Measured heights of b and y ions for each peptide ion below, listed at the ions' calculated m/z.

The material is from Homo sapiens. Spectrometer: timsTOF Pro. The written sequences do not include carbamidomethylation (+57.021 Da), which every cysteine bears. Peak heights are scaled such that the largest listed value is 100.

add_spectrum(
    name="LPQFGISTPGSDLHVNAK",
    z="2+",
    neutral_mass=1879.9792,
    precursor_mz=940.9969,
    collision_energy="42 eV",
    mz=[332.193, 339.203, 431.261, 486.271, 543.293, 568.320, 656.377, 681.404, 743.409, 844.456, 940.485, 941.509, 1037.537, 1138.585, 1200.589, 1225.617, 1313.674, 1395.723],
    intensity=[44, 19, 32, 29, 33, 34, 16, 25, 30, 51, 50, 100, 34, 36, 22, 24, 7, 16],
    ann=["y3", "b3", "y4", "b4", "b5", "y5", "b6", "y6", "b7", "b8", "y9", "b9", "y10", "y11", "b12", "y12", "b13", "y14"]
)

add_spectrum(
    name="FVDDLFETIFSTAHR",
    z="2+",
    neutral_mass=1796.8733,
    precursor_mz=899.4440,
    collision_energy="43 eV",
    mz=[247.144, 312.178, 362.171, 383.215, 477.198, 484.263, 571.295, 590.282, 718.363, 737.350, 831.447, 866.393, 932.495, 967.441, 1061.537, 1208.606, 1436.717],
    intensity=[56, 33, 82, 40, 46, 47, 48, 67, 100, 16, 53, 5, 27, 35, 29, 48, 11],
    ann=["b2", "y2", "b3", "y3", "b4", "y4", "y5", "b5", "y6", "b6", "y7", "b7", "y8", "b8", "y9", "y10", "y12"]
)

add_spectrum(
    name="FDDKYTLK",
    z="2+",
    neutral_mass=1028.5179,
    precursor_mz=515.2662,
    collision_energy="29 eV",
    mz=[263.103, 361.245, 378.130, 506.225, 524.308, 652.403, 669.288, 767.430, 770.336, 882.457, 883.420],
    intensity=[82, 12, 100, 41, 30, 74, 59, 40, 86, 68, 24],
    ann=["b2", "y3", "b3", "b4", "y4", "y5", "b5", "y6", "b6", "y7", "b7"]
)

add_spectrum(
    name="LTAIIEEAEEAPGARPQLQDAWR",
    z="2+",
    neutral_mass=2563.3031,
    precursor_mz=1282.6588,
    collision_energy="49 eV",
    mz=[361.198, 432.235, 512.344, 675.321, 1013.516],
    intensity=[49, 100, 63, 51, 78],
    ann=["y2", "y3", "b5", "y5", "y8"]
)

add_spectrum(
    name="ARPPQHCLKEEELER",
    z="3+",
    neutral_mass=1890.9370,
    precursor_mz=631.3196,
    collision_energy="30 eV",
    mz=[424.203, 546.288, 550.310, 603.295, 609.314, 675.331, 687.369, 784.380, 804.373, 832.907, 859.420, 910.957, 1045.552],
    intensity=[71, 21, 22, 55, 74, 67, 100, 41, 94, 87, 55, 12, 23],
    ann=["b7^2+", "y4", "b5", "y9^2+", "b10^2+", "y5", "b6", "y12^2+", "y6", "y13^2+", "b14^2+", "y14^2+", "y8"]
)

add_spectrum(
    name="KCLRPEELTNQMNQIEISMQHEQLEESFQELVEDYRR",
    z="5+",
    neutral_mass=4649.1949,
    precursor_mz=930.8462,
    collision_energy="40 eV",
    mz=[247.645, 392.710, 457.232, 494.283, 513.774, 540.278, 564.298, 621.319, 685.348, 721.357, 738.353, 750.869, 784.413, 785.878, 807.890, 850.400, 871.919, 913.456, 928.461, 970.971, 992.983, 1026.540, 1035.492, 1049.525, 1079.548, 1093.041, 1104.022, 1168.051, 1222.590, 1241.631, 1277.087, 1333.629, 1354.675, 1500.730],
    intensity=[55, 41, 39, 37, 100, 34, 59, 56, 47, 21, 35, 66, 13, 72, 55, 51, 75, 32, 32, 41, 81, 11, 39, 22, 40, 23, 49, 47, 31, 18, 29, 27, 29, 9],
    ann=["y3^2+", "b6^2+", "b7^2+", "y3", "b8^2+", "y8^2+", "b9^2+", "b10^2+", "b11^2+", "y11^2+", "y5", "b12^2+", "b6", "y12^2+", "b13^2+", "y13^2+", "b14^2+", "b7", "b15^2+", "y15^2+", "b16^2+", "b8", "y16^2+", "b17^2+", "y8", "b18^2+", "y17^2+", "y18^2+", "b20^2+", "b10", "y20^2+", "y21^2+", "y10", "b12"]
)

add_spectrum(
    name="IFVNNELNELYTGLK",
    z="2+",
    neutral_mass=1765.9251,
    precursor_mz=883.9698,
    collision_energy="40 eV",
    mz=[261.160, 317.218, 360.228, 418.266, 474.271, 581.329, 694.413, 717.357, 823.456, 937.499, 1050.583, 1179.626, 1407.711, 1506.780],
    intensity=[49, 9, 42, 100, 50, 34, 55, 9, 9, 9, 31, 55, 34, 28],
    ann=["b2", "y3", "b3", "y4", "b4", "y5", "y6", "b6", "y7", "y8", "y9", "y10", "y12", "y13"]
)

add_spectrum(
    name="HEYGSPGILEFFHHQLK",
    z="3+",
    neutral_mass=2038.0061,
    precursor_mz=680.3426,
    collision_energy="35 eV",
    mz=[260.197, 267.109, 331.690, 364.654, 388.255, 405.224, 421.196, 430.172, 477.738, 478.759, 487.194, 525.314, 542.259, 543.280, 574.226, 599.822, 656.364, 662.373, 684.875, 728.300, 733.401, 757.857, 776.917, 805.428, 809.442, 826.386, 841.384, 886.960, 890.416, 946.958, 951.481, 954.468, 956.510, 1083.510, 1085.553, 1198.637, 1230.579],
    intensity=[19, 64, 25, 21, 35, 11, 43, 58, 33, 17, 26, 17, 5, 22, 51, 39, 17, 53, 26, 100, 40, 23, 19, 5, 27, 6, 60, 34, 16, 11, 30, 14, 27, 18, 26, 11, 11],
    ann=["y2", "b2", "y5^2+", "b7^2+", "y3", "y6^2+", "b8^2+", "b3", "b9^2+", "y7^2+", "b4", "y4", "b10^2+", "y8^2+", "b5", "y9^2+", "y10^2+", "y5", "y11^2+", "b7", "y12^2+", "b13^2+", "y13^2+", "y14^2+", "y6", "b14^2+", "b8", "y15^2+", "b15^2+", "b16^2+", "y16^2+", "b9", "y7", "b10", "y8", "y9", "b11"]
)

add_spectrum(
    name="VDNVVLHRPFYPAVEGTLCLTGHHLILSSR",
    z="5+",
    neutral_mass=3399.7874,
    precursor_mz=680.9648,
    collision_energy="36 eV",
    mz=[329.146, 349.183, 413.251, 428.214, 462.267, 467.267, 481.780, 510.291, 527.282, 560.815, 575.351, 589.327, 617.357, 640.366, 670.859, 688.435, 697.372, 719.385, 753.914, 754.904, 804.438, 804.438, 825.494, 832.949, 897.470, 897.470, 947.994, 962.553, 982.523, 1019.574, 1120.622, 1177.648, 1233.706, 1234.641],
    intensity=[38, 72, 72, 21, 40, 47, 51, 54, 40, 63, 29, 47, 22, 44, 100, 45, 27, 27, 47, 21, 9, 72, 18, 9, 24, 17, 27, 22, 9, 9, 32, 59, 18, 22],
    ann=["b3", "y3", "y7^2+", "b4", "y4", "b8^2+", "y8^2+", "y9^2+", "b5", "y10^2+", "y5", "b10^2+", "y11^2+", "b6", "b11^2+", "y6", "y12^2+", "b12^2+", "y13^2+", "b13^2+", "y14^2+", "b14^2+", "y7", "y15^2+", "y16^2+", "b16^2+", "b17^2+", "y8", "y18^2+", "y9", "y10", "b10", "y11", "y22^2+"]
)

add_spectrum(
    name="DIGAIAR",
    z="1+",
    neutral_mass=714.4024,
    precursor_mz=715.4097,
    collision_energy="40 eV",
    mz=[357.177, 359.240, 470.261, 487.299, 600.383],
    intensity=[59, 100, 69, 32, 46],
    ann=["b4", "y3", "b5", "y5", "y6"]
)

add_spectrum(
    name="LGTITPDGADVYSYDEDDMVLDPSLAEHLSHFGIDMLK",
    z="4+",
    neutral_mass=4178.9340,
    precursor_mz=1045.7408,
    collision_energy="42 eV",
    mz=[272.160, 385.245, 412.223, 486.292, 506.264, 583.345, 649.340, 676.370, 698.372, 749.380, 755.393, 826.430, 849.438, 897.964, 941.457, 955.477, 1012.019, 1040.526, 1047.529, 1061.554, 1127.074, 1184.587, 1203.589, 1242.101, 1290.621, 1306.622, 1364.136, 1453.685],
    intensity=[21, 36, 36, 58, 14, 38, 38, 25, 23, 13, 7, 26, 33, 62, 27, 50, 100, 32, 31, 38, 17, 22, 20, 7, 13, 14, 13, 44],
    ann=["b3", "b4", "y7^2+", "b5", "y4", "b6", "y11^2+", "y6", "b7", "y13^2+", "b8", "b9", "y15^2+", "y16^2+", "b10", "y17^2+", "y18^2+", "b11", "y9", "y19^2+", "y20^2+", "y21^2+", "b12", "y22^2+", "b13", "y23^2+", "y24^2+", "b14"]
)

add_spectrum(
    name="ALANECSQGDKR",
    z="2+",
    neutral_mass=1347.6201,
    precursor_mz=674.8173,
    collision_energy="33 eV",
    mz=[256.166, 303.214, 418.241, 475.262, 499.251, 603.321, 690.353, 850.384, 979.426, 1093.469, 1164.506],
    intensity=[59, 100, 41, 46, 36, 13, 13, 46, 26, 14, 14],
    ann=["b3", "y2", "y3", "y4", "b5", "y5", "y6", "y7", "y8", "y9", "y10"]
)

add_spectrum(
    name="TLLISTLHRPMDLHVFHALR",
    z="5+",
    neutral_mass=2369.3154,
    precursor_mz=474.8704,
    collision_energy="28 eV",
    mz=[322.187, 359.240, 440.251, 496.299, 496.793, 518.319, 643.367, 742.436, 746.404, 814.933, 814.951, 871.475, 879.495, 1035.631],
    intensity=[43, 72, 36, 100, 54, 19, 89, 25, 39, 41, 47, 20, 39, 38],
    ann=["y5^2+", "y3", "y7^2+", "y4", "y8^2+", "b9^2+", "y5", "y6", "y12^2+", "y13^2+", "b14^2+", "y14^2+", "y7", "b9"]
)

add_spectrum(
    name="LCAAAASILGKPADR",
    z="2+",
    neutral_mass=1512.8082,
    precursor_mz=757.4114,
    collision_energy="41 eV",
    mz=[274.122, 345.159, 416.196, 458.236, 487.233, 558.270, 586.331, 643.352, 645.302, 756.436, 758.387, 869.520, 928.492, 956.552, 1027.589, 1098.627, 1153.640, 1169.664, 1240.701, 1400.731],
    intensity=[25, 49, 21, 91, 50, 41, 22, 100, 26, 96, 23, 37, 26, 49, 62, 29, 23, 39, 26, 21],
    ann=["b2", "b3", "b4", "y4", "b5", "b6", "y5", "y6", "b7", "y7", "b8", "y8", "b10", "y9", "y10", "y11", "b12", "y12", "y13", "y14"]
)